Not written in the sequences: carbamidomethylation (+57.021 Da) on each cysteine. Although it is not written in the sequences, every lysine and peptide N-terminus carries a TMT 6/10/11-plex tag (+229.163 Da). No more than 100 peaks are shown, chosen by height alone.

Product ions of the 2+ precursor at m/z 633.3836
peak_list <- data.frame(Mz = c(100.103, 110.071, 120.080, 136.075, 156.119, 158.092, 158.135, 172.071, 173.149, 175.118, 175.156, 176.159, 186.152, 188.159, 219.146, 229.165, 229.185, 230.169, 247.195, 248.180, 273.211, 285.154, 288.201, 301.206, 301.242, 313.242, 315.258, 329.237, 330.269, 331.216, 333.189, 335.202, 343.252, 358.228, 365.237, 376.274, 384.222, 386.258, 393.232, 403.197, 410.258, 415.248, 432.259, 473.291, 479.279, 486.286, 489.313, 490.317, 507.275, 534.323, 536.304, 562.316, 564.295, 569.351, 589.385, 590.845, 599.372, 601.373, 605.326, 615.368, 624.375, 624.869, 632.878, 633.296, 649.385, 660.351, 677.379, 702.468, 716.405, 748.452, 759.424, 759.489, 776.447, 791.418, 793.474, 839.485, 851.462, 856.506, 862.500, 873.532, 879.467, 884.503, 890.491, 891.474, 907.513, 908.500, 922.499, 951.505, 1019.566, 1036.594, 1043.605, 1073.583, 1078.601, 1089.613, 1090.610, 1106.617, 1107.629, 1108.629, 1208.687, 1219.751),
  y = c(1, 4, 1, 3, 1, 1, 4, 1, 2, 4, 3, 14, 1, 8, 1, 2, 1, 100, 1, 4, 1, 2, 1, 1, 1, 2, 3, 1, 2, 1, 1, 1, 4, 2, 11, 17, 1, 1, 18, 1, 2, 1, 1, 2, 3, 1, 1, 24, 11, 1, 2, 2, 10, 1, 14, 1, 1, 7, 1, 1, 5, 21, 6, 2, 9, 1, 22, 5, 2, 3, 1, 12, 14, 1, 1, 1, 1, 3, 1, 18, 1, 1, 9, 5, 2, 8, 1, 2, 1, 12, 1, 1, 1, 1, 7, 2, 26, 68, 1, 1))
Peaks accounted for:
y1 +K: 376.274
y2 +N: 490.317
y3 +V: 589.385
y4 +L: 702.468
y5 +G: 759.489
y6 +N: 873.532
b1 +Y: 393.232
b2 +N: 507.275
b3 +G: 564.295
b4 +L: 677.379
b5 +V: 776.447
b6 +N: 890.491
y2-NH3: 473.291
y6-NH3: 856.506
b4-NH3: 660.351
b5-NH3: 759.424
a1: 365.237
a2: 479.279
a3: 536.304
a4: 649.385
a5: 748.452
a6: 862.500
p-H2O(2+): 624.375
p-NH3(2+): 624.869
internal-NG: 172.071
internal-NGL: 285.154
internal-NGLV: 384.222
imm(Y): 136.075
whole tag: 230.169
Best candidate: YNGLVNK (confidence 99%)
Molecular formula: C52[13C]8H98N12[15N]2O15; Theoretical neutral mass: 1264.7545 Da; Precursor mass error: -1.5 ppm; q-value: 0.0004; Protein: Large ribosomal subunit protein eL28 (NEMVEDRAFT_v1g236761, A7RYT2); Position in protein: 40-46

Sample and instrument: Organism: Nematostella vectensis. The digesting enzyme was trypsin. Data were collected on Q Exactive.